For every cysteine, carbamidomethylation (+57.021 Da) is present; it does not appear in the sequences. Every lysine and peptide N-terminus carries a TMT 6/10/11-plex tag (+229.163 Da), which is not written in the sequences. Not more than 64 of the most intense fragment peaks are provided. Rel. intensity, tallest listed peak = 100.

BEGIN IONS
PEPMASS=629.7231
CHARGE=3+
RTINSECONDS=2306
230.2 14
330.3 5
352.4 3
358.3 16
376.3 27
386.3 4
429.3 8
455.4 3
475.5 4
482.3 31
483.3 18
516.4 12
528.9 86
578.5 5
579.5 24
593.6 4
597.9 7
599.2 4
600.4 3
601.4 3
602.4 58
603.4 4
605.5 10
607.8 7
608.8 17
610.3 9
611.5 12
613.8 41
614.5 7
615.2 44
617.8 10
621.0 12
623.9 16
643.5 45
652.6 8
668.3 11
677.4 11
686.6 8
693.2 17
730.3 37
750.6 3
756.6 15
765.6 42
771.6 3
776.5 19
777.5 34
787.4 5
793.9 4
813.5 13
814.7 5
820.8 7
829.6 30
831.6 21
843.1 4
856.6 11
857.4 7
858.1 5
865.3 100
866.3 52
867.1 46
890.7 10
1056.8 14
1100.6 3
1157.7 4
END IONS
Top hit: QASITTPKPEK
Estimated confidence: secure, 98%
Other contenders: n/a
Molecular formula: C76[13C]12H150N17[15N]3O24
Bonds covered: 7 of 10
Organism: Homo sapiens
Residues whose order the peaks leave open: I4-T5, P7-K8, P9-E10
Marked peaks: {"a1": 330.3, "b1": 358.3, "y1": 376.3, "b2": 429.3, "b3": 516.4, "y5(2+)": 528.9, "y6(2+)": 579.5, "a4": 601.4, "y3": 602.4, "y3 M+1": 603.4, "y7-H2O(2+)": 621.0, "precursor-H2O(3+)": 623.9, "b8(2+)": 643.5, "y8(2+)": 686.6, "y9(2+)": 730.3, "b10(2+) or y10-H2O(2+)": 756.6, "y10(2+)": 765.6, "b6-H2O": 813.5, "b6-H2O M+1": 814.7, "b6": 831.6, "y5": 1056.8, "y6": 1157.7}

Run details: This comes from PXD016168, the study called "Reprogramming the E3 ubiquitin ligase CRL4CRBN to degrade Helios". organism=Homo sapiens. The study develops small-molecule molecular glues that reprogram the CRL4-CRBN E3 ligase to degrade the Treg transcription factor Helios. Global proteomics in Jurkat cells treated with DMSO (triplicate) or 1 µM of compound ALV1 or ALV2 for 4 hours assesses degradation selectivity, with all conditions multiplexed in one TMT 11-plex pool analysed as 24 fractions. Experimental condition: run type: fraction series; strain: Jurkat; material: cells; health: T-cell acute lymphoblastic leukemia cell line; time: 4 hours; tmt channels: vehicle (DMSO) x3, ALV1 1 µM, ALV2 1 µM; fraction: 11. The digest was prepared with trypsin. Measured on Orbitrap Fusion Lumos (CID). The fragment scans are low resolution (about ±0.5 m/z).